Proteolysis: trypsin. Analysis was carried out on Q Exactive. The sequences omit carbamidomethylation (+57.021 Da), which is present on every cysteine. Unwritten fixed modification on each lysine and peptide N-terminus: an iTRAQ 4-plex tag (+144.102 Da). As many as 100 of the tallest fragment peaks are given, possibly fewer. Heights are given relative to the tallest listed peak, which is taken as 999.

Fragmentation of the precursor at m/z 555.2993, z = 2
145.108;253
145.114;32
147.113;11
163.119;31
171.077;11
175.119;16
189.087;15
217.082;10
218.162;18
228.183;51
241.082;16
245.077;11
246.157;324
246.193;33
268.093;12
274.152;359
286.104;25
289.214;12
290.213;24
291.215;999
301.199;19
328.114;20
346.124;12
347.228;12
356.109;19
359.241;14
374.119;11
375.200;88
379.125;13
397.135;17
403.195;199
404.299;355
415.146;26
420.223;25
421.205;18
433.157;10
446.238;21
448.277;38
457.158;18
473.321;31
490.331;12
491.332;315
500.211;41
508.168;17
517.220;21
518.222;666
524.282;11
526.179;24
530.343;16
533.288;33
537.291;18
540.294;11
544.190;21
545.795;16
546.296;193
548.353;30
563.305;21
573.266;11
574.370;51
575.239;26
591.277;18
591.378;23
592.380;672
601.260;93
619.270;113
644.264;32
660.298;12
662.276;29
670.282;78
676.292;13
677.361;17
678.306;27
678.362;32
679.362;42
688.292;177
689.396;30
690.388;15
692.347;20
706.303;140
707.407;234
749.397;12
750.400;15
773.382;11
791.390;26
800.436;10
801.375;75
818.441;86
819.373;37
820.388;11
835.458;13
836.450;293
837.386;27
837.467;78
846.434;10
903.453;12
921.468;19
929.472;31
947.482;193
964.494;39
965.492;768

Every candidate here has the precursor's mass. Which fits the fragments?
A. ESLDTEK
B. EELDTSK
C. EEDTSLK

C = EEDTSLK. Matched b and y ions per candidate: 4 for A, 6 for B and 11 for C.

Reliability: firm, 99%
Ions assigned:
y1 291.22
y4 592.38
b3 518.22
b1 274.15
y2 404.30
a1 246.16
y3 491.33
y6 836.45
tag ion 145.11
y5 707.41
b2 403.20
p-H2O++ 546.30
b5-H2O 688.29
b5 706.30
b4 619.27
b4-H2O 601.26
a2 375.20
y6-H2O 818.44
b6-H2O 801.38
y4-H2O 574.37
b3-H2O 500.21
y3-H2O 473.32
y5-H2O 689.40
a5 678.31
int. EDT-H2O 328.11
a4 591.28
int. TS 189.09
int. EDT 346.12
int. TS-H2O 171.08
int. ED 245.08
int. EDTS 433.16
int. DT 217.08